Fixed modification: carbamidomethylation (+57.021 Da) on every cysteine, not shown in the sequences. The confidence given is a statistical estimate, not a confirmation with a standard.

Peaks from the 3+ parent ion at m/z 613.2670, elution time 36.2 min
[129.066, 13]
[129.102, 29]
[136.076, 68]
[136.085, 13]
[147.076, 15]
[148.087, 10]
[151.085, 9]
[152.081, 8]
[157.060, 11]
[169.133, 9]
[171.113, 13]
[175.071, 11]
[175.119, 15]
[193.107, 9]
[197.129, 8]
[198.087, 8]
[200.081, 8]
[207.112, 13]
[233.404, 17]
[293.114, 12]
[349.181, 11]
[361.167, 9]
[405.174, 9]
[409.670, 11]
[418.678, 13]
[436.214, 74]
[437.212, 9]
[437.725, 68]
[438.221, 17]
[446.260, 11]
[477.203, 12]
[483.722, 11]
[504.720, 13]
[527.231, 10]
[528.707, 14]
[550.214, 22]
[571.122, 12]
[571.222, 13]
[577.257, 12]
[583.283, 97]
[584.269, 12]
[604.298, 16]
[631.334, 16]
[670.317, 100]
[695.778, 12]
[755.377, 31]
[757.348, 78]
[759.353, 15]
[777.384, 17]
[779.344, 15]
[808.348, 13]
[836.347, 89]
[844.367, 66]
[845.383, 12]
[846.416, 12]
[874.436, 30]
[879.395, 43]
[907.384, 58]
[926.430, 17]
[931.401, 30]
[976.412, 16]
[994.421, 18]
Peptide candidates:
#1 (ac)-DYRQSSGASSSSFSSSR [75%]
Precursor neutral mass: 1836.779 Da
Peak annotations: 129.07 -> int. GA, 136.08 -> immonium Y, 147.08 -> int. SS-CO, 157.06 -> int. SS-H2O, 175.07 -> int. SS, 175.12 -> y1, 293.11 -> a2, 349.18 -> y3, 409.67 -> b7-H2O^2, 418.68 -> b7^2, 436.21 -> y4, 477.20 -> b3, 583.28 -> y5, 670.32 -> y6, 757.35 -> y7, 759.35 -> y15^2, 779.34 -> b6, 836.35 -> b7, 844.37 -> y8, 879.40 -> a8, 907.38 -> b8, 931.40 -> y9, 976.41 -> b9-H2O, 994.42 -> b9

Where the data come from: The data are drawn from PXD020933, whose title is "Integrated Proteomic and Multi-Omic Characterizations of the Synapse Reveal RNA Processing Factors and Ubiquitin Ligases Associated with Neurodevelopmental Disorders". The study covers Homo sapiens and Mus musculus. Experimental condition: material: cortex; genotype: wild type; treatment: immunoprecipitation with anti-DDX3X; time: adult; extract: immunoprecipitate. For digestion, trypsin was used. Data were collected with HCD fragmentation on Q Exactive.